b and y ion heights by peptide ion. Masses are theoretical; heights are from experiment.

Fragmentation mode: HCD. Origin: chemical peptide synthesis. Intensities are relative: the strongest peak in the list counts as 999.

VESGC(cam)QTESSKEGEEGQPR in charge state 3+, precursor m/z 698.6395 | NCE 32
175.119, 6 y1
229.118, 336 b2
272.172, 60 y2
316.150, 38 b3
373.172, 6 b4
400.230, 8 y3
457.252, 62 y4
515.252, 18 y9++
533.202, 8 b5
558.768, 32 y10++
586.294, 62 y5
602.284, 82 y11++
661.261, 8 b6
666.805, 73 y12++
690.291, 10 b13++
715.337, 20 y6
717.329, 168 y13++
772.358, 147 y7
781.358, 102 y14++
861.373, 90 y15++
889.884, 192 y16++
901.401, 81 y8
933.400, 999 y17++
997.921, 199 y18++
1029.496, 25 y9
1116.528, 24 y10
1203.560, 41 y11
1332.603, 18 y12
1433.650, 15 y13

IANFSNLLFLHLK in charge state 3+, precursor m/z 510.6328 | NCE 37
147.113, 152 y1
185.128, 343 b2
260.197, 285 y2
299.171, 219 b3
329.208, 39 y5++
397.256, 844 y3
446.240, 65 b4
510.340, 486 y4
533.272, 35 b5
647.315, 164 b6
657.408, 999 y5
760.399, 86 b7
770.492, 643 y6
883.576, 176 y7
997.619, 175 y8
1084.651, 291 y9
1231.720, 54 y10

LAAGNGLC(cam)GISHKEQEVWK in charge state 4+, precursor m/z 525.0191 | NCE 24
147.113, 37 y1
185.128, 420 b2
256.166, 37 b3
313.187, 11 b4
333.192, 27 y2
428.563, 10 y10+++
447.570, 30 y11+++
473.753, 12 y7++
484.251, 139 b6
500.914, 123 y12+++
538.608, 26 y13+++
542.283, 28 y8++
557.615, 56 y14+++
585.799, 119 y9++
595.630, 98 y15+++
597.336, 24 b7
614.637, 212 y16+++
638.316, 999 y17+++
642.341, 52 y10++
661.995, 414 y18+++
670.852, 294 y11++
750.867, 551 y12++
807.409, 51 y13++
818.404, 13 y6
835.920, 123 y14++
892.941, 37 y15++
921.452, 90 y16++

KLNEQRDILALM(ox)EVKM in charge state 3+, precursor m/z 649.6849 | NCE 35
150.058, 310 y1
242.186, 156 b2
278.153, 999 y2
377.222, 159 y3
442.733, 421 b7++
485.272, 209 b4
499.275, 220 b8++
555.817, 289 b9++
591.336, 938 b10++
647.878, 740 b11++
721.395, 381 b12++
766.384, 70 y6
785.917, 272 b13++
835.451, 93 b14++
837.421, 63 y7
853.434, 118 y14++
884.458, 108 b7
909.976, 94 y15++
997.543, 94 b8
1110.627, 98 b9
1181.664, 163 b10
1294.748, 97 b11

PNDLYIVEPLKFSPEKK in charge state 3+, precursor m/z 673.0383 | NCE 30
147.113, 409 y1
212.103, 508 b2
275.208, 487 y2
327.130, 941 b3
432.253, 76 y7++
440.214, 397 b4
501.303, 171 y4
537.321, 679 y9++
588.335, 178 y5
601.843, 150 y10++
603.277, 420 b5
641.856, 83 b11++
651.377, 384 y11++
707.919, 583 y12++
716.361, 324 b6
735.404, 374 y6
789.451, 999 y13++
815.430, 217 b7
845.993, 213 y14++
863.499, 205 y7
871.954, 53 b15++
903.506, 589 y15++
936.001, 57 b16++
944.472, 187 b8
960.527, 743 y16++
976.583, 54 y8
1073.635, 510 y9
1202.678, 148 y10
1301.746, 159 y11

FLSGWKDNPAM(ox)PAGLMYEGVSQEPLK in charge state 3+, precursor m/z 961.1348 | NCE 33
147.113, 243 y1
261.160, 394 b2
357.250, 999 y3
405.213, 123 b4
486.292, 176 y4
523.259, 140 b9++
558.777, 112 b10++
632.295, 144 b11++
701.383, 528 y6
800.451, 118 y7
834.414, 103 b7
857.473, 652 y8
948.445, 470 b17++
948.457, 470 b8
986.515, 390 y9
1116.547, 220 b10
1149.579, 617 y10
1263.583, 339 b11
1280.619, 500 y11
1450.725, 221 y13
1618.815, 332 y15

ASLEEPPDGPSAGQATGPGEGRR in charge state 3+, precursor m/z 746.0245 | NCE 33
159.076, 25 b2
175.119, 105 y1
272.160, 9 b3
336.183, 8 y6++
388.242, 29 y3
401.203, 40 b4
543.276, 26 y11++
578.794, 13 y12++
622.311, 14 y13++
670.837, 69 y14++
699.348, 999 y15++
756.861, 170 y16++
805.388, 283 y17++
853.914, 838 y18++
900.465, 10 y9
918.435, 94 y19++
982.956, 84 y20++
1039.499, 11 y21++
1085.545, 11 y11

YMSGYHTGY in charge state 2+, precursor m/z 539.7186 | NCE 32
182.081, 103 y1
295.111, 208 b2
340.150, 58 y3
382.143, 30 b3
392.667, 9 y7++
439.165, 9 b4
449.182, 23 b8++
458.187, 12 y8++
477.209, 437 y4
640.273, 64 y5
697.294, 135 y6
784.326, 999 y7
897.356, 131 b8
915.367, 266 y8

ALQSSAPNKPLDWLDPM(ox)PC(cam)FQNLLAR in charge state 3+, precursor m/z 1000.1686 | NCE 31
175.119, 79 y1
185.128, 83 b2
246.156, 112 y2
313.187, 118 b3
359.240, 106 y3
400.219, 47 b4
472.324, 37 y4
487.251, 19 b5
511.266, 23 y8++
558.288, 46 b6
559.792, 440 y9++
586.367, 70 y5
611.825, 11 b12++
633.310, 72 y10++
655.341, 10 b7
681.836, 537 y11++
704.865, 24 b13++
714.426, 78 y6
739.350, 35 y12++
761.407, 8 b14++
769.384, 8 b8
818.920, 9 b15++
861.494, 111 y7
897.479, 20 b9
994.532, 9 b10
1021.525, 57 y8
1051.514, 7 y17++
1107.616, 23 b11
1115.561, 5 y18++
1118.578, 999 y9
1221.109, 38 y20++
1222.643, 115 b12
1256.627, 7 y21++
1265.613, 32 y10
1343.659, 13 y23++
1362.666, 237 y11
1408.722, 25 b13
1477.693, 69 y12
1521.806, 37 b14
1590.777, 12 y13
1636.833, 210 b15
1776.856, 8 y14
1880.921, 8 b17